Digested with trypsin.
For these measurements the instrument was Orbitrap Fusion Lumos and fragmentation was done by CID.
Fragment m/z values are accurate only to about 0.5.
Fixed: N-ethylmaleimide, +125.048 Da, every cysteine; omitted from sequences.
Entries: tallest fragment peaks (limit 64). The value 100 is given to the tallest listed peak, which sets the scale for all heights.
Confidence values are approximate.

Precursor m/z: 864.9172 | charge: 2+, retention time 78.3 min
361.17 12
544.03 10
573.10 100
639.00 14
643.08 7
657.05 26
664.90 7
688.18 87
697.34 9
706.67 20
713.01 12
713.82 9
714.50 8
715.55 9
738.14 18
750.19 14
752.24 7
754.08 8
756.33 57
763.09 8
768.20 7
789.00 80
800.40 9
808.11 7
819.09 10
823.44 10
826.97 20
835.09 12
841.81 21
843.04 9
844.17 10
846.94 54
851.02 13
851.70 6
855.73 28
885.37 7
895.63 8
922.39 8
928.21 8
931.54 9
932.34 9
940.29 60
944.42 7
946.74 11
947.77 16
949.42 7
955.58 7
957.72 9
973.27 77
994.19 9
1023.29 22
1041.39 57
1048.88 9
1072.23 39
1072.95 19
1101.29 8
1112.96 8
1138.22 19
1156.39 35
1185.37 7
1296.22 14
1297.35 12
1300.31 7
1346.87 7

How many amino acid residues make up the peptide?
16 residues in total.

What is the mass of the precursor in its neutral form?
Computed: 1727.820 Da. Method: (m/z − 1.00728) × 2.

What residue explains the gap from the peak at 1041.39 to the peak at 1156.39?
Delta = 115.00; match: aspartate (D) (residue mass 115.03).

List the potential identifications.
EIDADIVLATDPDADR
Match confidence: 0.99

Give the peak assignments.
y(3) = 361.17 | b(5) = 544.03 | y(5) = 573.10 | b(6)-H2O = 639.00 | b(6) = 657.05 | y(6) = 688.18 | b(7)-H2O = 738.14 | b(7) = 756.33 | y(7) = 789.00 | y(15)^2+ = 800.40 | prec-H2O^2+ = 855.73 | b(9)-H2O = 922.39 | b(9) = 940.29 | y(9) = 973.27 | b(10)-H2O = 1023.29 | b(10) = 1041.39 | y(10) = 1072.23 | b(11) = 1156.39 | y(11) = 1185.37 | y(12) = 1300.31

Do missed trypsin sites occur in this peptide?
No missed cleavages.